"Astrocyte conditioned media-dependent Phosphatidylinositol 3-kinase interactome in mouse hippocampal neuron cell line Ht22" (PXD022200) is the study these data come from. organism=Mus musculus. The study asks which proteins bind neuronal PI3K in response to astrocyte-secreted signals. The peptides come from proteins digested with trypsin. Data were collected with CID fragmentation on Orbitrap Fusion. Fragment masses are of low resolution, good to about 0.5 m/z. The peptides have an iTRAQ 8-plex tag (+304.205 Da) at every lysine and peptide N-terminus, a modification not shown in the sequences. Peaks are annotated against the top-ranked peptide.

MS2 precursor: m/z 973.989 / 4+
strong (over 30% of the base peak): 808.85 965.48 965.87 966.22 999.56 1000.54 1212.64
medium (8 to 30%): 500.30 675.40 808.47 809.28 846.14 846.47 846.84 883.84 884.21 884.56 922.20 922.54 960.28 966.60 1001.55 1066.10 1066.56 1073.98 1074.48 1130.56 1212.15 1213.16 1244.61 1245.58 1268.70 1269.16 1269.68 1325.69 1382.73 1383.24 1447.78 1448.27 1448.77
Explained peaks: y8(2+) at 500.30, y5 at 675.40, y8 at 999.56, y8+i at 1000.54, b13(2+) at 1066.10, y9 at 1130.56, b15(2+) at 1212.15, y10 at 1244.61, y10+i at 1245.58, b16(2+) at 1268.70, b19(2+) at 1447.78
Putative peptide: ADNNFNKEQQN(deam)AFYEILNMPNLNEEQR, probability 0.15; else ADNNFN(deam)KEQQNAFYEILNMPNLNEEQR, probability 0.15; else ADN(deam)NFNKEQQNAFYEILNMPNLNEEQR, probability 0.15; else ADNN(deam)FNKEQQNAFYEILNMPNLNEEQR, probability 0.15
Measured neutral mass: 3891.927 Da